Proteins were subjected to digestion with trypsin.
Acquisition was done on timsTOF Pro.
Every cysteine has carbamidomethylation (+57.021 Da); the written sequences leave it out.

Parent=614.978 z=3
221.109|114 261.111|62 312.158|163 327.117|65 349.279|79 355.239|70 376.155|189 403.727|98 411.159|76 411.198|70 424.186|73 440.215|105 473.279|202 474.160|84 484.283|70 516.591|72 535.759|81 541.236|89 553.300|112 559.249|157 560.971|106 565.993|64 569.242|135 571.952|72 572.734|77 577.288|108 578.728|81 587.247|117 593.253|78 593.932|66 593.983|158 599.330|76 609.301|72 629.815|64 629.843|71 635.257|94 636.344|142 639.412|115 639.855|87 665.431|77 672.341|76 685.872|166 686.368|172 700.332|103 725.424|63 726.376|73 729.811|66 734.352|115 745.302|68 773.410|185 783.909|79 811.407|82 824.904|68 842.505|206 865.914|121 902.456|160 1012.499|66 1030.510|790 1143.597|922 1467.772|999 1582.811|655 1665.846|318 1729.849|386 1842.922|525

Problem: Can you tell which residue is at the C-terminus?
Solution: Arginine, written R.

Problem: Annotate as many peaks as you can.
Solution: 473.279 [y4+] | 636.344 [y5+ +Y] | 773.410 [y6+ +H] | 902.456 [y7+ +E] | 1030.510 [y9+ +GA] | 1143.597 [y10+ +I] | 685.872 [y12++ +NI] | 1467.772 [y13+ +P] | 1582.811 [y14+ +D] | 1729.849 [y15+ +M(ox)] | 577.288 [y15+++] | 376.155 [b3+ +IM(ox)D] | 587.247 [b5+ +PN] | 700.332 [b6+ +I] | 1012.499 [y9-H2O+] | 1665.846 [y15-CH4SO+] | 312.158 [b3-CH4SO+] | 569.242 [b5-H2O+] | 672.341 [a6+] | 609.301 [p-NH3+++] | 1842.922 [p+] | 440.215 [int DPNI] | 686.368 [y12++ iso1]

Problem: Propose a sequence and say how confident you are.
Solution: IM(ox)DPNIIGAEHYNIAR
P(correct): 0.99